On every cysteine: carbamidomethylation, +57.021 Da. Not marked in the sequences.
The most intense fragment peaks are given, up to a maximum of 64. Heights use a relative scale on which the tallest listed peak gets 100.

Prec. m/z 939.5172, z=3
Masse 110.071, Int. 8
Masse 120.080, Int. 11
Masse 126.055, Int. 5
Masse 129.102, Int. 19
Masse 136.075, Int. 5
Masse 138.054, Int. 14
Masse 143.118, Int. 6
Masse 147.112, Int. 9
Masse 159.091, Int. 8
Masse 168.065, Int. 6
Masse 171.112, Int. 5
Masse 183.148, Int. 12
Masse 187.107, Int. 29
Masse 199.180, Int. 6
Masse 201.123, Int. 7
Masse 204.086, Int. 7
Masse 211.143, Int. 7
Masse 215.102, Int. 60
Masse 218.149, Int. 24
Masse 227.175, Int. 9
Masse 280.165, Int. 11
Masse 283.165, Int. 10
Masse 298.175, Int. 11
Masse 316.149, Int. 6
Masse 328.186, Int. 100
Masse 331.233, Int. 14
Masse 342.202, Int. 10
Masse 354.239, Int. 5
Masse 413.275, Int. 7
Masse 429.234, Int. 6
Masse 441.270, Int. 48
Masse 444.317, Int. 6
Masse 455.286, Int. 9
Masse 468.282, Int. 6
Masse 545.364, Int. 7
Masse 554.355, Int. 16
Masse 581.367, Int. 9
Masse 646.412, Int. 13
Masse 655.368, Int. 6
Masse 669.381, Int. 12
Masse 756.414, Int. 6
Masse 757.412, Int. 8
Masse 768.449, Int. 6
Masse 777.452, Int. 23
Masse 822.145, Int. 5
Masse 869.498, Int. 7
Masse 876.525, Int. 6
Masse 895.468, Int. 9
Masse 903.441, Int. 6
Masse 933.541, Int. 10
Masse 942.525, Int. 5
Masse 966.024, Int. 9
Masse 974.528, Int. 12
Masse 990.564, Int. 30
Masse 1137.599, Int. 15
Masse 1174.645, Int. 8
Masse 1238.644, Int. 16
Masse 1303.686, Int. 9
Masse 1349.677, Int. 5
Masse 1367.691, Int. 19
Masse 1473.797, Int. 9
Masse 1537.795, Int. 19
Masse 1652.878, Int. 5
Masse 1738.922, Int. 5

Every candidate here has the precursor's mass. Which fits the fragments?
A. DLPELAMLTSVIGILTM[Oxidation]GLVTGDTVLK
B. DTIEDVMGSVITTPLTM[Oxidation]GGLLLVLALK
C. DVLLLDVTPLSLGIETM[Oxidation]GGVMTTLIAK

C - DVLLLDVTPLSLGIETM[Oxidation]GGVMTTLIAK.

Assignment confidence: 99%
Matched peaks:
328.186 b3
215.102 b2
441.270 b4
990.564 y10
187.107 a2
218.149 y2
777.452 y7
1367.691 y13
129.102 y1-H2O
1537.795 y15
1238.644 y12
554.355 b5
1137.599 y11
331.233 y3
646.412 y6
974.528 y19^2+
669.381 b6
183.148 int. PL-CO
298.175 int. VTP
280.165 int. VTP-H2O
933.541 y9
342.202 int. LLD
1303.686 y13-CH4SO
1473.797 y15-CH4SO
147.112 y1
227.175 int. LL
581.367 int. PLSLGI
455.286 int. LLLD
1174.645 y12-CH4SO
545.364 y5
869.498 b8
211.143 int. PL
201.123 y2-NH3
413.275 a4
768.449 b7
429.234 int. LDVT
316.149 int. DVT
199.180 int. LL-CO
444.317 y4
468.282 int. PLSLG
143.118 int. LG-CO
876.525 y8
171.112 int. LG
1349.677 y13-H2O
942.525 y19-CH4SO^2+